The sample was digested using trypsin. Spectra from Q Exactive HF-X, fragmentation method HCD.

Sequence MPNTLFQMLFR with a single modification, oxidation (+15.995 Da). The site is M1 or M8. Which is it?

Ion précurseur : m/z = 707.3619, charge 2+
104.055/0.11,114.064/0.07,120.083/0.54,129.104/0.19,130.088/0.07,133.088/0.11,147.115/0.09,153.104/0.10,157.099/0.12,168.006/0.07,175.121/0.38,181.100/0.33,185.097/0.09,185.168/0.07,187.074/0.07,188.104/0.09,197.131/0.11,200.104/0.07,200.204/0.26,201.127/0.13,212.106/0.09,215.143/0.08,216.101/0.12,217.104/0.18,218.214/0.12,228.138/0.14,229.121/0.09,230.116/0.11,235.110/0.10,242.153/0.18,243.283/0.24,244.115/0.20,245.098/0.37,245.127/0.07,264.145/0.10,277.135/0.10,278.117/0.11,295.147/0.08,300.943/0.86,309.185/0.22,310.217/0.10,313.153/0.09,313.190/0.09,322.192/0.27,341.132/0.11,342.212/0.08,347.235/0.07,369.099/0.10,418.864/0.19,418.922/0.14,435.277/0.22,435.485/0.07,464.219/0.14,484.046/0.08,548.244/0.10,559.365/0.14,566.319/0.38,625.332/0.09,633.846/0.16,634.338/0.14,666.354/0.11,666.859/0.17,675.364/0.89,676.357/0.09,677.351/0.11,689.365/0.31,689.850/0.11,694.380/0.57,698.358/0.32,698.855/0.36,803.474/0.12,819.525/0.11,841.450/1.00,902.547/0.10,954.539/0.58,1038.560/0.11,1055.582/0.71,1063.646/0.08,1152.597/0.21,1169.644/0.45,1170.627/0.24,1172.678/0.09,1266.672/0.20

The position is M1, as in M(ox)PNTLFQMLFR. The observation of y6 at 841.450, y7 at 954.539 and y8 at 1055.582 is consistent with M1 and inconsistent with M8.

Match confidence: confident, 99%
Peaks accounted for: imm. M (104.055), imm. F (120.083), y1 (175.121), b2-64 (181.100), internal-NT-28 (188.104), internal-TL-18 (197.131), internal-PN (212.106), internal-TL (215.143), internal-NT (216.101), a2 (217.104), b2 (245.098), internal-PNT (313.153), y2 (322.192), b3-18 (341.132), y3 (435.277), y4 (566.319), y10-17^2 (625.332), y10^2 (633.846), precursor-64^2 (675.364), y5-17 (677.351), y5 (694.380), precursor-18^2 (698.358), precursor-17^2 (698.855), y6 (841.450), y7 (954.539), y8-17 (1038.560), y8 (1055.582), y9-17 (1152.597), y10 (1266.672)